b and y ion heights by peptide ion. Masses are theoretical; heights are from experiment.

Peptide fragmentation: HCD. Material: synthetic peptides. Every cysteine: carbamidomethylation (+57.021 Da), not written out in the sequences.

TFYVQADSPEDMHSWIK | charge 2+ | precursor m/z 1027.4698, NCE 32
249.123 <100.0> <b2>,
412.187 <78.0> <b3>,
1415.626 <37.0> <y12>,
1142.530 <36.0> <y9>,
1229.562 <32.0> <y10>,
1344.589 <26.0> <y11>,
801.408 <19.0> <y6>,
670.367 <18.0> <y5>,
533.308 <15.0> <y4>,
1543.685 <11.0> <y13>,
147.113 <9.0> <y1>,
260.197 <9.0> <y2>,
511.255 <8.0> <b4>,
916.435 <8.0> <y7>,
446.276 <7.0> <y3>,
1642.753 <7.0> <y14>,
710.351 <5.0> <b6>,
639.314 <4.0> <b5>,
708.317 <4.0> <y12 2+>,
772.346 <3.0> <y13 2+>

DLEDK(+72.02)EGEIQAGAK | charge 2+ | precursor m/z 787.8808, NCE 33
773.415 <100.0> <y8>,
902.458 <92.1> <y9>,
229.118 <50.3> <b2>,
1217.601 <40.7> <y11>,
346.208 <34.9> <y4>,
587.351 <32.9> <y6>,
474.267 <30.2> <y5>,
275.171 <24.7> <y3>,
1102.574 <23.5> <y10>,
147.113 <21.3> <y1>,
1346.643 <13.1> <y12>,
358.161 <12.2> <b3>,
716.394 <10.8> <y7>,
473.188 <9.3> <b4>,
673.304 <6.6> <b5>,
218.150 <6.5> <y2>,
551.791 <3.6> <y10 2+>,
451.733 <3.2> <y9 2+>

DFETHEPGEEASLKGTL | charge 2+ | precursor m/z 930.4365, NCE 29
759.294 <100.0> <b6>,
1101.579 <55.9> <y11>,
418.266 <42.4> <y4>,
630.252 <28.8> <b5>,
864.889 <18.6> <b16 2+>,
814.365 <16.9> <b15 2+>,
684.344 <13.6> <y13 2+>,
734.868 <11.9> <y14 2+>,
263.103 <10.2> <b2>,
531.350 <10.2> <y5>,
618.382 <10.2> <y6>,
392.145 <8.5> <b3>,
586.231 <8.5> <b10 2+>,
1042.411 <8.5> <b9>,
872.923 <6.8> <y16 2+>,
1171.454 <6.8> <b10>,
1230.621 <6.8> <y12>,
1242.491 <6.8> <b11>,
1329.523 <6.8> <b12>,
1442.607 <6.8> <b13>,
493.193 <5.1> <b4>,
621.749 <5.1> <b11 2+>,
689.419 <5.1> <y7>,
799.389 <5.1> <y15 2+>,
818.462 <5.1> <y8>,
665.265 <3.4> <b12 2+>,
913.369 <3.4> <b8>,
1004.526 <3.4> <y10>,
233.150 <1.7> <y2>,
521.709 <1.7> <b9 2+>